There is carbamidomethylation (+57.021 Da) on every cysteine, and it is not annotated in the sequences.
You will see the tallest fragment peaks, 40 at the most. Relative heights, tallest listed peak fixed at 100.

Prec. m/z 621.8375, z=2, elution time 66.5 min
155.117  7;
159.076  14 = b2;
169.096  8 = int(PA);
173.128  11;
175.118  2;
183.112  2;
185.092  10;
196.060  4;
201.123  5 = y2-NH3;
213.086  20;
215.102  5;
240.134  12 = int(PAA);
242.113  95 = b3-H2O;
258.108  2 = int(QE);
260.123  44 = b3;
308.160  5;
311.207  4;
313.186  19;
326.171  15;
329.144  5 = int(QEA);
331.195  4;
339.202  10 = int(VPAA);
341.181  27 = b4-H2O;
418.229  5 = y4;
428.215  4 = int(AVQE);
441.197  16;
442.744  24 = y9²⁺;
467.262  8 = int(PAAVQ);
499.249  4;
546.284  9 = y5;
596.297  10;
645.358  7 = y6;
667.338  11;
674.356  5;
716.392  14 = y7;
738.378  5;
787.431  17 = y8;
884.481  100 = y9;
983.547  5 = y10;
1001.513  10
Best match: SATVPAAVQEAAK
Reliability: very high
Alternatives: nothing close
PTMs: none
Precursor mass error: -0.9 ppm
Explained intensity: 71%
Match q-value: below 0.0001
Protein: Uncharacterized protein PA3922 (PA3922, Q9HX91)
Neutral mass: 1241.660 Da
Residues whose order the peaks leave open: S1-A2, E10-K13

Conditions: The analysed material came from Pseudomonas aeruginosa PAO1. Enzymatic digestion was performed using trypsin. Instrument: Q Exactive.